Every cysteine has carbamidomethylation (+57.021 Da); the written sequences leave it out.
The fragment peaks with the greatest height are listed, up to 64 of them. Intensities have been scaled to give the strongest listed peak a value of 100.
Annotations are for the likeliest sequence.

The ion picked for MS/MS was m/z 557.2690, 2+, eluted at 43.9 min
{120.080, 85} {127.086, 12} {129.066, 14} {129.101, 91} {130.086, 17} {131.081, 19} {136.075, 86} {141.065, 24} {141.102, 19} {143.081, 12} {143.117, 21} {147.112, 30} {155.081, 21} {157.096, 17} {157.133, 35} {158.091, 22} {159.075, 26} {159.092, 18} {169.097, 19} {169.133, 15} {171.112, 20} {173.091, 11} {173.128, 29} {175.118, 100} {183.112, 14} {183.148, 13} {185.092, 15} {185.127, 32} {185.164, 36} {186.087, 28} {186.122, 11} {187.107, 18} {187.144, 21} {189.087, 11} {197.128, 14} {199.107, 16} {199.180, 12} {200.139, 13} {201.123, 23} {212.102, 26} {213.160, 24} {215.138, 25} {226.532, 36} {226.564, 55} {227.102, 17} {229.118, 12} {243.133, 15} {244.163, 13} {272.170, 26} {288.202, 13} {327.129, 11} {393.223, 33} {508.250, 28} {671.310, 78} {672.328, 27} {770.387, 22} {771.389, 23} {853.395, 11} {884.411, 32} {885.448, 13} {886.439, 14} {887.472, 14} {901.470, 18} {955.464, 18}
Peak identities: y1+ 175.118 | y3+ 393.223 | y4+ 508.250 | y5+ 671.310 | y6+ 770.387 | y7+ 884.411 | y8+ 955.464 | b2+ 159.075 | y1-NH3+ 158.091 | b2-H2O+ 141.065 | b3-H2O+ 212.102 | b4-NH3+ 327.129 | a2+ 131.081 | imm. F 120.080 | imm. Y 136.075
Peptide: GTANVYDFAR
Certainty: near certain
Modified residues: none | Molecular formula: C49H72N14O16 | Share of listed intensity explained: 37% | Backbone bonds with an ion: 7 of 9 | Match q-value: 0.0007 | Order not fixed by the main ion series: G1-T2, F8-A9

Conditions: Sample conditions: material: tomb wall material. Enzyme: trypsin. Run on Orbitrap Exploris 480.